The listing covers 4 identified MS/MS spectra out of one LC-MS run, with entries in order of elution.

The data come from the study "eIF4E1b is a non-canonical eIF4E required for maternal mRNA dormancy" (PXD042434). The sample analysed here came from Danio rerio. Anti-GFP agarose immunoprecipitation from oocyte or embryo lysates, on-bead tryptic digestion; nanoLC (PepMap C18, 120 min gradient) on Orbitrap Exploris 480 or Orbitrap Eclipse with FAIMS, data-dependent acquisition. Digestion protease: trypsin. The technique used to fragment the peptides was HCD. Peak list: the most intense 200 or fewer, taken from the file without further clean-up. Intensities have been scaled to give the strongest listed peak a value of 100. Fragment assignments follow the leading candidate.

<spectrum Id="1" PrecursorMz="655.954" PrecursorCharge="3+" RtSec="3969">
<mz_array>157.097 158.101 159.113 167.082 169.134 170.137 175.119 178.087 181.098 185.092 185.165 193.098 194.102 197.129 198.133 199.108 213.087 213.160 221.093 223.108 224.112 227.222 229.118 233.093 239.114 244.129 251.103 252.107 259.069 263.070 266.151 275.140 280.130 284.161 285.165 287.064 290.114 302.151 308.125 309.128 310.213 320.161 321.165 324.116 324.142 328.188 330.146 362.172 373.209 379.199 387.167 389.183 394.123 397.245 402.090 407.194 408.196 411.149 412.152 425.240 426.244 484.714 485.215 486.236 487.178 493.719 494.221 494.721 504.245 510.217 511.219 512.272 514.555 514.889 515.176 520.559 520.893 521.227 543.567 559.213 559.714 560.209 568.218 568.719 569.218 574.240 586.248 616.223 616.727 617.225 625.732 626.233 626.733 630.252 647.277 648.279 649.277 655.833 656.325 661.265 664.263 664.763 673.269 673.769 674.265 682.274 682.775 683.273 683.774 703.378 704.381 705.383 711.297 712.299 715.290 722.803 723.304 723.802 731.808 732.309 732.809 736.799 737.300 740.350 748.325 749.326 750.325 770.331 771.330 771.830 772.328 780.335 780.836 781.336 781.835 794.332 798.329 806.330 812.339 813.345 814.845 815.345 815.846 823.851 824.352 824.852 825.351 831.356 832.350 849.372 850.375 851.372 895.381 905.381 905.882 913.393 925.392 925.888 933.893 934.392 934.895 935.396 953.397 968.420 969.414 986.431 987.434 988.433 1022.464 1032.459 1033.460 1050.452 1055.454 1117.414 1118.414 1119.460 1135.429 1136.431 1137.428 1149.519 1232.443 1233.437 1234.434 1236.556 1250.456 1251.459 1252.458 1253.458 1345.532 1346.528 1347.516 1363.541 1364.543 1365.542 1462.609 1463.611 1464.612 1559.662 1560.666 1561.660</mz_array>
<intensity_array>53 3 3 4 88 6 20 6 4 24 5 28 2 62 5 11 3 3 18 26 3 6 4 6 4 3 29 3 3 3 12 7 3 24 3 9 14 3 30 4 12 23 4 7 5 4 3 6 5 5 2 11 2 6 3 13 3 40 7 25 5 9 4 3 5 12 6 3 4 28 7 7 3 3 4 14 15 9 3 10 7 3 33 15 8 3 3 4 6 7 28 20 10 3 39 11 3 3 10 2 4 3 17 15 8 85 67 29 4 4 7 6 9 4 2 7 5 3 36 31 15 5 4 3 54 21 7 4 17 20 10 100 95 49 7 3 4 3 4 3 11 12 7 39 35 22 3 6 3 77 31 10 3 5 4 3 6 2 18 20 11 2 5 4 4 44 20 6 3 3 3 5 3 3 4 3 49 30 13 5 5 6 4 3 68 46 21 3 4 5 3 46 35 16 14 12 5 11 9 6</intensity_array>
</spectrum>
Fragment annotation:
780.34 → y13++
780.84 → y13++ 13C
169.13 → PV-CO internal
682.27 → y11++
849.37 → y7
1250.46 → y10
682.78 → y11++ 13C
197.13 → PV internal
748.33 → y6
157.10 → b2
1135.43 → y9
781.34 → y13++ 13C2
1251.46 → y10 13C
1363.54 → y11
986.43 → y8
411.15 → y3
823.85 → y14++
647.28 → y5
731.81 → y12++
1364.54 → y11 13C
824.35 → y14++ 13C
568.22 → y9++
732.31 → y12++ 13C
850.38 → y7 13C
308.13 → GYS internal
1136.43 → y9 13C
251.10 → YS internal
683.27 → y11++ 13C2
510.22 → y4
625.73 → y10++
193.10 → GY-CO internal
223.11 → YS-CO internal
425.24 → PVLD internal
185.09 → SP internal
284.16 → SPV internal
320.16 → b3
824.85 → y14++ 13C2
749.33 → y6 13C
1252.46 → y10 13C2
175.12 → y1
934.39 → y16++ 13C
987.43 → y8 13C
626.23 → y10++ 13C
771.83 → y13-H2O++ 13C
221.09 → GY internal
933.89 → y16++
673.27 → y11-H2O++
771.33 → y13-H2O++
1365.54 → y11 13C2
732.81 → y12++ 13C2
568.72 → y9++ 13C
673.77 → y11-H2O++ 13C
1462.61 → y12
290.11 → GYS-H2O internal
407.19 → b4
1137.43 → y9 13C2
815.35 → y14-NH3++
493.72 → y8++
310.21 → PVL internal
266.15 → SPV-H2O internal
1463.61 → y12 13C
1559.66 → y13
648.28 → y5 13C
389.18 → b4-H2O
814.85 → y14-H2O++
934.90 → y16++ 13C2
559.21 → y9-H2O++
772.33 → y13-H2O++ 13C2
626.73 → y10++ 13C2
851.37 → y7 13C2
1560.67 → y13 13C
711.30 → PVLDC[+45.9877]H internal
484.71 → y8-H2O++
287.06 → C[+45.9877]H internal
674.27 → y11-H2O++ 13C2
569.22 → y9++ 13C2
559.71 → y9-H2O++ 13C
617.23 → y10-H2O++ 13C
722.80 → y12-H2O++
412.15 → y3 13C
781.84 → y13++ 13C3
815.85 → y14-NH3++ 13C
750.33 → y6 13C2
324.12 → y2
511.22 → y4 13C
170.14 → PV-CO internal 13C
831.36 → y7-H2O
233.09 → YS-H2O internal
1233.44 → y10-NH3
616.73 → y10-H2O++
397.25 → SPVL internal
988.43 → y8 13C2
494.22 → y8++ 13C
1561.66 → y13 13C2
723.30 → y12-H2O++ 13C
1464.61 → y12 13C2
426.24 → PVLD internal 13C
185.17 → VL-CO internal
1346.53 → y11-H2O 13C
198.13 → PV internal 13C
1232.44 → y10-H2O
379.20 → a4
324.14 → y5++
905.38 → y15++
1118.41 → y9-H2O 13C
1234.43 → y10-NH3 13C
504.25 → b5
485.22 → y8-H2O++ 13C
229.12 → LD internal
683.77 → y11++ 13C3
515.18 → LDC[+45.9877]H internal
309.13 → GYS internal 13C
239.11 → HT internal
905.88 → y15++ 13C
968.42 → y8-H2O
167.08 → SP-H2O internal
328.19 → VLD internal
1345.53 → y11-H2O
321.17 → b3 13C
712.30 → PVLDC[+45.9877]H internal 13C
252.11 → YS internal 13C
825.35 → y14++ 13C3
1117.41 → y9-H2O
574.24 → PVLDC[+45.9877] internal
402.09 → DC[+45.9877]H internal
1253.46 → y10 13C3
649.28 → y5 13C2
259.07 → C[+45.9877]H-CO internal
723.80 → y12-H2O++ 13C2
486.24 → b5-H2O
302.15 → b3-H2O
158.10 → b2 13C
285.17 → SPV internal 13C
224.11 → YS-CO internal 13C
408.20 → b4 13C
494.72 → y8++ 13C2
213.16 → VL internal
630.25 → y5-NH3
194.10 → GY-CO internal 13C
935.40 → y16++ 13C3
394.12 → y3-NH3
Leading candidate: VGYSPVLDC[+45.9877]HTTHVSC[+45.9877]R (highly likely)
Organism: Danio rerio
Precursor neutral mass: 1964.840 Da

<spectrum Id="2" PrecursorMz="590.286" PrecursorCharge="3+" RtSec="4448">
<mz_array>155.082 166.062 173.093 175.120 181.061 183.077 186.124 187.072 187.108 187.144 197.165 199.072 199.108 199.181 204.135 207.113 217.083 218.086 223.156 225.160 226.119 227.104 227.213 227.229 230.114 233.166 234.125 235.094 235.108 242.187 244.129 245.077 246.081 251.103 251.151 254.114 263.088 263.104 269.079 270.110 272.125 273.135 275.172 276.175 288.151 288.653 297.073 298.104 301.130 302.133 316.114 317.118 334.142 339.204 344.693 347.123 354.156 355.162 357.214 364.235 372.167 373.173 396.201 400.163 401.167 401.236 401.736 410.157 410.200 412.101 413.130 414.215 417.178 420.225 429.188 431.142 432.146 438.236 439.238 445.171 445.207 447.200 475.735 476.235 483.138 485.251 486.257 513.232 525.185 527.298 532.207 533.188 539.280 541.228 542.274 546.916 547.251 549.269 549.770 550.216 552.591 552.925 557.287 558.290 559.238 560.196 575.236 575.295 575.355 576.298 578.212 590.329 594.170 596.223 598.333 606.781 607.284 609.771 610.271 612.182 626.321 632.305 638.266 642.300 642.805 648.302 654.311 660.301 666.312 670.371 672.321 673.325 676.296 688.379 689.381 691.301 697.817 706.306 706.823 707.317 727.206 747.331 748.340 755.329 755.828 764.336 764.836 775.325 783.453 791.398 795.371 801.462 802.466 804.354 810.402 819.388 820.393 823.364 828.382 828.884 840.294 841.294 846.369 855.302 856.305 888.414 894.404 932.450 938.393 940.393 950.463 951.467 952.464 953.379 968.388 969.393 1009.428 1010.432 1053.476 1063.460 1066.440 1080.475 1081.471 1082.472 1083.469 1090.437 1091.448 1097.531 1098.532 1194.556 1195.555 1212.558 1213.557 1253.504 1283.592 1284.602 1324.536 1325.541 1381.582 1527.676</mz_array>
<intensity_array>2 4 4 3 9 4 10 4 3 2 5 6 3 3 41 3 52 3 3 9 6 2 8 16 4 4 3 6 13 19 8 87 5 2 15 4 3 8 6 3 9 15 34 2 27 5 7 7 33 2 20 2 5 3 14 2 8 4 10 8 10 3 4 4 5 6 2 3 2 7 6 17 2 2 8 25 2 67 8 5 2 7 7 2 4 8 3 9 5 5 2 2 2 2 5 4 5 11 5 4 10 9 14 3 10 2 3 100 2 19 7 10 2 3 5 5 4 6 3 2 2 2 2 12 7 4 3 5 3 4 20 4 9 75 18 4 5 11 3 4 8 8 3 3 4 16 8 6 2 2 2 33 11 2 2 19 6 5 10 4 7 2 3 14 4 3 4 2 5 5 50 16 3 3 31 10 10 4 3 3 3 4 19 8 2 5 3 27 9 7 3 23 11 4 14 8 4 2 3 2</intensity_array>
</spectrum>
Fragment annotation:
575.30 → y5
245.08 → DE internal
688.38 → y6
438.24 → y4
217.08 → DE-CO internal
950.46 → y8
204.14 → y2
275.17 → y3
801.46 → y7
301.13 → HY internal
968.39 → b8
288.15 → y5++
1097.53 → y9
431.14 → DEAD internal
1212.56 → y10
316.11 → DEA internal
672.32 → b6
576.30 → y5 13C
1081.47 → b9
242.19 → b2
819.39 → b7
689.38 → y6 13C
414.22 → IHY internal
764.34 → y13++
951.47 → y8 13C
251.15 → IH internal
273.14 → HY-CO internal
1283.59 → y11
344.69 → y6++
235.11 → YA internal
642.30 → y11++
802.47 → y7 13C
1213.56 → y10 13C
549.27 → y9++
357.21 → b3
372.17 → HYA internal
186.12 → y2-H2O
969.39 → b8 13C
828.38 → y14++
552.59 → y14+++
225.16 → b2-NH3
552.93 → y14+++ 13C
1098.53 → y9 13C
513.23 → C[+45.9877]IIH internal
364.24 → IIH internal
1284.60 → y11 13C
429.19 → HYAG internal
764.84 → y13++ 13C
485.25 → IHYA internal
263.10 → DF internal
244.13 → KD internal
439.24 → y4 13C
1082.47 → b9 13C
298.10 → DEA-H2O internal
1194.56 → b10
475.74 → y8++
297.07 → FC[+45.9877] internal
412.10 → DFC[+45.9877] internal
642.81 → y11++ 13C
401.24 → y7++
235.09 → C[+45.9877]I-CO internal
820.39 → b7 13C
269.08 → FC[+45.9877]-CO internal
246.08 → DE internal 13C
334.14 → ADF internal
527.30 → IIHY internal
940.39 → a8
288.65 → y5++ 13C
525.19 → DFC[+45.9877]I internal
697.82 → y12-H2O++
606.78 → y10++
549.77 → y9++ 13C
673.33 → b6 13C
828.88 → y14++ 13C
483.14 → ADFC[+45.9877] internal
355.16 → KDE-H2O internal
607.28 → y10++ 13C
187.07 → AD internal
755.83 → y13-NH3++
207.11 → YA-CO internal
1195.56 → b10 13C
187.11 → y2-NH3
755.33 → y13-H2O++
373.17 → KDE internal
410.16 → FC[+45.9877]I internal
1053.48 → a9
486.26 → IHYA internal 13C
654.31 → b6-H2O
218.09 → DE-CO internal 13C
263.09 → C[+45.9877]I internal
666.31 → b11++
1063.46 → b9-H2O
223.16 → IH-CO internal
952.46 → y8 13C2
339.20 → b3-H2O
706.82 → y12++
432.15 → DEAD internal 13C
276.18 → y3 13C
476.24 → y8++ 13C
1527.68 → y13
317.12 → DEA internal 13C
791.40 → a7
539.28 → b5-H2O
420.23 → y4-H2O
1083.47 → b9 13C2
401.74 → y7++ 13C
410.20 → b7++
302.13 → HY internal 13C
Leading candidate: LKDEADFC[+45.9877]IIHYAGK (highly likely)
Organism: Danio rerio
Precursor neutral mass: 1767.836 Da

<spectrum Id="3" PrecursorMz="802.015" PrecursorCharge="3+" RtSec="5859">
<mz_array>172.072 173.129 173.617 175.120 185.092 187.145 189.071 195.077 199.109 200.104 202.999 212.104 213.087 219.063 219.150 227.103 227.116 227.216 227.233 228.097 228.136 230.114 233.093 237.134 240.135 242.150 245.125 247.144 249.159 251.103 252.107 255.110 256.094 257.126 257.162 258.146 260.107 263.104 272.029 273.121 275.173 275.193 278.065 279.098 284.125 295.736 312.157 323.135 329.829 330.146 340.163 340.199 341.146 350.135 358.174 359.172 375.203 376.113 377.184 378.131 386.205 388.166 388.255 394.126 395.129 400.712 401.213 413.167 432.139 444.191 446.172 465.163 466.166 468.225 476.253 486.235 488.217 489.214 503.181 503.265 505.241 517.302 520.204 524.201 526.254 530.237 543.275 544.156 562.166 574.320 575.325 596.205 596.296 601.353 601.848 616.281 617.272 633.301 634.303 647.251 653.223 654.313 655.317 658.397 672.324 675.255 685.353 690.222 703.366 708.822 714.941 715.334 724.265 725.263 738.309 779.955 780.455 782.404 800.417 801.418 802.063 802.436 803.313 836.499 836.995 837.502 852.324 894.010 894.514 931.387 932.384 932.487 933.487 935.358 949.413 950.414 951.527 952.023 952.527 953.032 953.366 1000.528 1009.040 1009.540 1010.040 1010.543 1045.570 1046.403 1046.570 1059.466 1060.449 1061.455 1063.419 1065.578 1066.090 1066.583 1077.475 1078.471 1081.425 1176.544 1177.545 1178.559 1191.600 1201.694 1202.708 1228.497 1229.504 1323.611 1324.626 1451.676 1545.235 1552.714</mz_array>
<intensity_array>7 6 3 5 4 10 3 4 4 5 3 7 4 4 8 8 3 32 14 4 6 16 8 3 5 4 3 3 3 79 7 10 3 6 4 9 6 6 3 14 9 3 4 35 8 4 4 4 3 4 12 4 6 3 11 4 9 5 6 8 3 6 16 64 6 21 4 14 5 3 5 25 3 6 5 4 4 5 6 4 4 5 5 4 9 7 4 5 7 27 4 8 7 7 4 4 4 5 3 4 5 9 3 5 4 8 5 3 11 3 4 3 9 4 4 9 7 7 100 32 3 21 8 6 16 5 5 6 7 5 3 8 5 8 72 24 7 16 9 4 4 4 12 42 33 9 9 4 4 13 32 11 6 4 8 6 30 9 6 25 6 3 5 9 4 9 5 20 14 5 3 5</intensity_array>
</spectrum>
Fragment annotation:
251.10 → a2
949.41 → y8
394.13 → b3
279.10 → b2
1060.45 → y9-NH3
1077.48 → y9
574.32 → y5
1176.54 → y10
465.16 → b4
950.41 → y8 13C
400.71 → y7++
1323.61 → y11
230.11 → QT internal
388.26 → y3
413.17 → PEGE internal
1059.47 → y9-H2O
340.16 → QTQ-H2O internal
358.17 → QTQ internal
1061.46 → y9-NH3 13C
703.37 → y6
526.25 → PEGEL internal
1228.50 → b11
654.31 → PEGELQ internal
1078.47 → y9 13C
375.20 → QFV internal
275.17 → y2
724.27 → b7
258.15 → y2-NH3
284.13 → PEG internal
935.36 → b9-H2O
219.15 → FV-CO internal
227.10 → PE internal
596.21 → b5
530.24 → y9-H2O++
212.10 → QT-H2O internal
782.40 → y7-H2O
252.11 → a2 13C
377.18 → TQF internal
260.11 → AMG internal
1177.55 → y10 13C
388.17 → MGAQ internal
228.14 → VQ internal
1063.42 → b10-H2O
1081.43 → b10
257.13 → GAQ internal
395.13 → b3 13C
852.32 → b8
517.30 → y4
653.22 → b6
1552.71 → y13
1451.68 → y12
200.10 → AQ internal
476.25 → TQFV internal
376.11 → b3-H2O
1229.50 → b11 13C
685.35 → y6-H2O
257.16 → y2-H2O
278.07 → QC[+45.9877] internal
505.24 → QTQF internal
725.26 → b7 13C
242.15 → LQ internal
401.21 → y7++ 13C
503.27 → QFVQ internal
199.11 → PE-CO internal
524.20 → FVQC[+45.9877] internal
359.17 → TQF-H2O internal
575.33 → y5 13C
655.32 → PEGELQ internal 13C
189.07 → MG internal
466.17 → b4 13C
350.14 → YDA internal
247.14 → FV internal
Leading candidate: DYDAMGAQTQFVQC[+45.9877]PEGELQK (highly likely)
Organism: Danio rerio
Precursor neutral mass: 2403.023 Da

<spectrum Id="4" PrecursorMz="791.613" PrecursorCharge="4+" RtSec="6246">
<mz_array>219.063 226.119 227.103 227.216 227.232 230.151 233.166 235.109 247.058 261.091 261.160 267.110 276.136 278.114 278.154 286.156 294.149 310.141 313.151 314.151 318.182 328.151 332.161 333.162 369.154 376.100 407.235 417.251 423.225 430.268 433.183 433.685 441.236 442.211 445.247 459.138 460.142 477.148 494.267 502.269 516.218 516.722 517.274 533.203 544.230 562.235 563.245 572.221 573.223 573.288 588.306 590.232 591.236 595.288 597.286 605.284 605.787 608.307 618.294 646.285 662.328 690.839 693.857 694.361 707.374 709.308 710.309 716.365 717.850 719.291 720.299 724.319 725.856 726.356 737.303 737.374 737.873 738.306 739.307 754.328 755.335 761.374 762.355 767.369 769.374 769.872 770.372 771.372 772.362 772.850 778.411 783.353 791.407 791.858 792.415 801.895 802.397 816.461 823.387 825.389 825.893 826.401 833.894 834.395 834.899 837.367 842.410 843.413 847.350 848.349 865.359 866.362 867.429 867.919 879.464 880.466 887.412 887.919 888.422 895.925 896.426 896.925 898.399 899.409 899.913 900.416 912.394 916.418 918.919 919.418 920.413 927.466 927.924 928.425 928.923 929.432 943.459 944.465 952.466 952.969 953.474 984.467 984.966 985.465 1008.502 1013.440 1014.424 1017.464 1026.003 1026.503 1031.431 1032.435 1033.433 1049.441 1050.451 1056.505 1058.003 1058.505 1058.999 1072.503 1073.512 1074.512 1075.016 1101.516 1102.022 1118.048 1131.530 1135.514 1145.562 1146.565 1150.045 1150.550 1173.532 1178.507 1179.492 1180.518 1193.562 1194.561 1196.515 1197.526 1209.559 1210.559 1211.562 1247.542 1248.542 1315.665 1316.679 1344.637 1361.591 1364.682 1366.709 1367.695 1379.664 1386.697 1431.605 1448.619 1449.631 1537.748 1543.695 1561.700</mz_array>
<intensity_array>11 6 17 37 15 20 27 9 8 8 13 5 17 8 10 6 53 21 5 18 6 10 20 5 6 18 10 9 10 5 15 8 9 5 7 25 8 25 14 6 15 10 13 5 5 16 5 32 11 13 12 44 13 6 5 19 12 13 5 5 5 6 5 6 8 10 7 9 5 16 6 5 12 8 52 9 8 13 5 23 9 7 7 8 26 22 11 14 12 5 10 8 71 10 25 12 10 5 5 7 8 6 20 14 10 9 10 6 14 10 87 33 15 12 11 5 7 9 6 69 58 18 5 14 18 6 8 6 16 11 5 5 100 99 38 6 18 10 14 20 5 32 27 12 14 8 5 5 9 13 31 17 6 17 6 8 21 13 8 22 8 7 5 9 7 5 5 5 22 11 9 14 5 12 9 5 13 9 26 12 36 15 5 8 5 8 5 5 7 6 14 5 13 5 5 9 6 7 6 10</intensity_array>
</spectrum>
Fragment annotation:
927.92 → y17++
928.43 → y17++ 13C
865.36 → b7
895.93 → y17-CH4SO++
896.43 → y17-CH4SO++ 13C
294.15 → y2
737.30 → b6
590.23 → b5
928.92 → y17++ 13C2
1209.56 → y10
866.36 → b7 13C
572.22 → b5-H2O
984.47 → y18++
1031.43 → b9-H2O
984.97 → y18++ 13C
233.17 → LF-CO internal
769.37 → y14++
1196.52 → b10
459.14 → b4-H2O
477.15 → b4
769.87 → y14++ 13C
1072.50 → y9
1145.56 → y10-CH4SO
310.14 → PET-H2O internal
1058.00 → y19++
332.16 → PSF internal
833.89 → y15++
230.15 → y2-CH4SO
952.97 → y18-CH4SO++ 13C
605.28 → y10++
943.46 → y8
314.15 → PSF-H2O internal
899.91 → y16++ 13C
896.93 → y17-CH4SO++ 13C2
376.10 → b3
276.14 → y2-H2O
1032.44 → b9-H2O 13C
1049.44 → b9
227.10 → PE internal
918.92 → y17-H2O++
719.29 → b6-H2O
562.24 → a5
1210.56 → y10 13C
771.37 → y6
899.41 → y16++
494.27 → y4
847.35 → b7-H2O
1150.55 → y21++ 13C
834.40 → y15++ 13C
952.47 → y18-CH4SO++
1008.50 → y9-CH4SO
1379.66 → y12
573.29 → y10-CH4SO++
1058.51 → y19++ 13C
738.31 → b6 13C
591.24 → b5 13C
1026.50 → y19-CH4SO++ 13C
608.31 → y5
261.16 → LF internal
725.86 → y13++
1197.53 → b10 13C
801.90 → y15-CH4SO++
985.47 → y18++ 13C2
1178.51 → b10-H2O
588.31 → PETLF internal
605.79 → y10++ 13C
879.46 → y8-CH4SO
770.37 → y14++ 13C2
219.06 → a2
919.42 → y17-H2O++ 13C
1146.57 → y10-CH4SO 13C
573.22 → b5-H2O 13C
328.15 → PET internal
709.31 → a6
802.40 → y15-CH4SO++ 13C
778.41 → y7-CH4SO
944.47 → y8 13C
848.35 → b7-H2O 13C
407.24 → y3
842.41 → y7
834.90 → y15++ 13C2
737.37 → y14-CH4SO++
441.24 → PETL internal
1179.49 → b10-NH3
716.37 → PETLFQ internal
1150.05 → y21++
1101.52 → y20++
1026.00 → y19-CH4SO++
235.11 → SF internal
837.37 → a7
261.09 → ME internal
1059.00 → y19++ 13C2
247.06 → b2
1073.51 → y9 13C
726.36 → y13++ 13C
278.11 → YN internal
460.14 → b4-H2O 13C
707.37 → y6-CH4SO
737.87 → y14-CH4SO++ 13C
1315.67 → y12-CH4SO
1537.75 → y14
710.31 → a6 13C
1074.51 → y9 13C2
825.39 → y7-NH3
445.25 → PSFI internal
1102.02 → y20++ 13C
226.12 → QP internal
1050.45 → b9 13C
694.36 → y13-CH4SO++ 13C
1033.43 → b9-H2O 13C2
900.42 → y16++ 13C2
720.30 → b6-H2O 13C
843.41 → y7 13C
502.27 → PSFIG internal
929.43 → y17++ 13C3
318.18 → FIG internal
880.47 → y8-CH4SO 13C
430.27 → y4-CH4SO
1118.05 → y21-CH4SO++
953.47 → y18-CH4SO++ 13C2
1316.68 → y12-CH4SO 13C
313.15 → QPS internal
1211.56 → y10 13C2
1386.70 → y13-CH4SO
267.11 → HE internal
693.86 → y13-CH4SO++
739.31 → b6 13C2
333.16 → PSF internal 13C
Leading candidate: C[+45.9877]PETLFQPSFIGMESAGIHETAYNSIM[+15.9949]K (highly likely)
Precursor neutral mass: 3162.423 Da